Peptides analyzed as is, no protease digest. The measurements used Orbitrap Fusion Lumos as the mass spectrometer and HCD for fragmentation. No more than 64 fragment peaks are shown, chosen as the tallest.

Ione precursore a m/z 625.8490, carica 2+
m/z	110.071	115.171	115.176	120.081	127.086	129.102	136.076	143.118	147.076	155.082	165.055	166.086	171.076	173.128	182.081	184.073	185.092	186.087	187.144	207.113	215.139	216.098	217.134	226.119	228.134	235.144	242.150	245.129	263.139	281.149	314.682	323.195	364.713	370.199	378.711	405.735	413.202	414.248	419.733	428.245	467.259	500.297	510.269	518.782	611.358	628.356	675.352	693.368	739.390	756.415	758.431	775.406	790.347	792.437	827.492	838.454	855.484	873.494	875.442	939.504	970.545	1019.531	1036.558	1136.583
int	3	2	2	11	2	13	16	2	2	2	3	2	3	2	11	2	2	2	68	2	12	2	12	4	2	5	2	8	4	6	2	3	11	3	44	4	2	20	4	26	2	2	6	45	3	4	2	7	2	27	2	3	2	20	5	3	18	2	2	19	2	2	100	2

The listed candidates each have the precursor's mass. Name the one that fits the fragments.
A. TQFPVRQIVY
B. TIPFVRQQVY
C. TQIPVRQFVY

B, peptide TIPFVRQQVY. Count of matched b and y ions: 3 for A, 9 for B and 3 for C.

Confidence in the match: very strong, 99%
Peak labels: {"F immonium": 120.081, "Y immonium": 136.076, "y1": 182.081, "a2": 187.144, "b2": 215.139, "int(PF-28)": 217.134, "int(QV)": 228.134, "int(PF)": 245.129, "y2-18": 263.139, "y2": 281.149, "int(PFVR)": 500.297, "y8-17^2+": 510.269, "y8^2+": 518.782, "int(PFVRQ)": 628.356, "y5": 693.368, "int(PFVRQQ)": 756.415, "y6-17": 775.406, "y6": 792.437, "y7": 939.504, "b8": 970.545, "y8-17": 1019.531, "y8": 1036.558}